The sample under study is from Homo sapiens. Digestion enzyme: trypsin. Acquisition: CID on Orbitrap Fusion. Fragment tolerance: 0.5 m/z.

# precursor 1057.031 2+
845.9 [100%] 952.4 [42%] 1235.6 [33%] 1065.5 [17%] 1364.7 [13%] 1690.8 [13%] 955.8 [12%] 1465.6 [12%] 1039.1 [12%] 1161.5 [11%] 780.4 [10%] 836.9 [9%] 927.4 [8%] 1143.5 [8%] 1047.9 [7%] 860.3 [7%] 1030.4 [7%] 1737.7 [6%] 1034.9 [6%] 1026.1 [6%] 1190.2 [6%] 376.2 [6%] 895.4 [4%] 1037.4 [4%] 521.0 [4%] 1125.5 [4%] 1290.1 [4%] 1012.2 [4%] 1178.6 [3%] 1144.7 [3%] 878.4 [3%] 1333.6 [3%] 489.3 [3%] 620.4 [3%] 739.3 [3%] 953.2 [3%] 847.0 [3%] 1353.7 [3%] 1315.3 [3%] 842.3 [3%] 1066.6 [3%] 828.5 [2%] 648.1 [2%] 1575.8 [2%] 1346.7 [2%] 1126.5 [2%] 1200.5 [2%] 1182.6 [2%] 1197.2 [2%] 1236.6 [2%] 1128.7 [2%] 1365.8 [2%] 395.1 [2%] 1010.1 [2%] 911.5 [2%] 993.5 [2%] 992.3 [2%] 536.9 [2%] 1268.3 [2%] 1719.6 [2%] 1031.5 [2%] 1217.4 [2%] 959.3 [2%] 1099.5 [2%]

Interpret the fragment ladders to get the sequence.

A neutral mass of 2112.047 Da follows from the precursor at m/z 1057.031 with charge 2+.

From the C-terminus, the y series, with water plus one proton (19.018) as its origin:
y1 376.2: +357.2 = K(+229.16)
y2 489.3: +113.1 = L/I
y3 620.4: +131.1 = M
y4 780.4: +160.0 = C(+57.02)
y5 895.4: +115.0 = D
y6 952.4: +57.0 = G
y7 1065.5: +113.1 = L/I
y8 1178.6: +113.1 = L/I
y9 1235.6: +57.0 = G
y10 1364.7: +129.1 = E
y11 1465.6: +100.9 = T
y13 1690.8: +225.2 = a gap (could be P + Q, in either order)
Remaining mass between the last y ion and MH+: 422.3 = a gap that this step does not resolve

In the b series, reading runs from the N-terminus and begins at a proton (1.007):
b 648.1: +647.1 = a gap that this step does not resolve
b 1161.5: +513.4 = a gap (could be K(+229.16) + R, in either order)
b 1333.6: +172.1 = a gap (could be A + T, or D + G, in either order)
b 1737.7: +404.1 = a gap that this step does not resolve
From: last b ion; to: whole peptide (MH+ - H2O); difference: 357.3 = K(+229.16)

These singly charged ions give only part of the sequence: {422.3}{225.2}TEGLLGDC[+57.0215]MLK[+229.1629]. I and L are not distinguished.

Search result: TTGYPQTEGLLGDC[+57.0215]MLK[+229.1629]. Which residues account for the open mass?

- TTGY: calculated 422.180, observed 422.3
- PQ: calculated 225.111, observed 225.2
The whole peptide comes to 2112.043 Da, against 2112.047 measured.

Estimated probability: 99%
Fragment ions: 376.2: y_1, 395.1: a_4, 489.3: y_2, 620.4: y_3, 648.1: b_6, 780.4: y_4, 836.9: y_13-H2O++, 845.9: y_13++, 860.3: b_8-H2O, 895.4: y_5, 927.4: y_14++, 952.4: y_6, 953.2: y_6 M+1, 955.8: y_15++, 1030.4: b_10-H2O, 1047.9: precursor-H2O++, 1065.5: y_7, 1066.6: y_7 M+1, 1143.5: b_11-H2O, 1144.7: b_11-H2O M+1, 1161.5: b_11, 1178.6: y_8, 1200.5: b_12-H2O, 1235.6: y_9, 1236.6: y_9 M+1, 1333.6: b_13, 1346.7: y_10-H2O, 1364.7: y_10, 1365.8: y_10 M+1, 1465.6: y_11, 1575.8: y_12-H2O, 1690.8: y_13, 1719.6: b_16-H2O, 1737.7: b_16